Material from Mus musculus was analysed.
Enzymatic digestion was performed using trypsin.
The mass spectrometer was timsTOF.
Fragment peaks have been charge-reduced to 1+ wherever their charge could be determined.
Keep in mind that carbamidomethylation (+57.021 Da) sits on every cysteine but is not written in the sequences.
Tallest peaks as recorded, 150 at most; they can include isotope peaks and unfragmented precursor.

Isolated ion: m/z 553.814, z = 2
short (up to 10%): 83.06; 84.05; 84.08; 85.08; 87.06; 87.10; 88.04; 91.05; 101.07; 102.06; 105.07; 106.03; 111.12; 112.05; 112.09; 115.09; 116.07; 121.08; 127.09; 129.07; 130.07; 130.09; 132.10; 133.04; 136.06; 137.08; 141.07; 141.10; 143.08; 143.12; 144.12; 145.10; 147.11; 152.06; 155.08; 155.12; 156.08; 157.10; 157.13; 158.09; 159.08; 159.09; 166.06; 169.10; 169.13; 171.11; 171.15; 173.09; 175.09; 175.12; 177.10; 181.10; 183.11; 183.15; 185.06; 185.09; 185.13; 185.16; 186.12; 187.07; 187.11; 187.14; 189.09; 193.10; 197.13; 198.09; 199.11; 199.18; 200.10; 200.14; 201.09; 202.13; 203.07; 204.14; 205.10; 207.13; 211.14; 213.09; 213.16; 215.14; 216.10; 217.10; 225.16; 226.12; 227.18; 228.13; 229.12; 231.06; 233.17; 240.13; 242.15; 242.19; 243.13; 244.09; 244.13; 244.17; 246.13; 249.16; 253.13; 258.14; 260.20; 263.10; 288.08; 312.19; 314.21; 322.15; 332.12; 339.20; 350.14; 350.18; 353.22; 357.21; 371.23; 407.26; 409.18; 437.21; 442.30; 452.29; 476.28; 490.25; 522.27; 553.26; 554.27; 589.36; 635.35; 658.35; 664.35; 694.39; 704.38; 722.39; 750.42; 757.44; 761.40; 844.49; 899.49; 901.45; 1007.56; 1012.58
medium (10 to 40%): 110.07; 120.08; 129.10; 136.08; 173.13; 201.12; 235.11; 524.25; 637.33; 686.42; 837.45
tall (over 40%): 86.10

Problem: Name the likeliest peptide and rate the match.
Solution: VGISLLSSPHP (confidence 0.99)

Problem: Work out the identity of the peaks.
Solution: imm(L/I) at 86.10, a2+ at 129.10, y8+ at 837.45, imm(H) at 110.07, internal IS at 201.12, internal IS-CO at 173.13, y5+ at 524.25, y6+ at 637.33, internal GI-CO at 143.12, y3+ at 350.18, b4-H2O+ at 339.20, b2+ at 157.10, y7+ at 750.42, imm(L/I) iso1 at 87.10, y2+ at 253.13, internal GI at 171.11, internal GIS at 258.14, y10+ at 1007.56, internal LL-CO at 199.18, b4+ at 357.21, internal SSPH at 409.18, y1+ at 116.07, internal IS-H2O at 183.11, internal GIS-H2O at 240.13, b8+ at 757.44, y4+ at 437.21, internal SPH at 322.15, internal ISL at 314.21, internal GISL at 371.23, internal LL at 227.18, internal SP at 185.09, b5-H2O+ at 452.29, a3+ at 242.19, internal IS iso1 at 202.13, internal GI-CO iso1 at 144.12

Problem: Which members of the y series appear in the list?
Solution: y1, y2, y3, y4, y5, y6, y7, y8 and y10.

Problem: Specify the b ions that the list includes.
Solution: b2, b4 and b8.

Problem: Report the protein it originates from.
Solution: Transmembrane protein 14C (Tmem14c, Q9CQN6), residues 104 to 114.

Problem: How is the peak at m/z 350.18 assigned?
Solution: Peak at m/z 350.18, assigned y3+: the last 3 residues (PHP), charge 1+.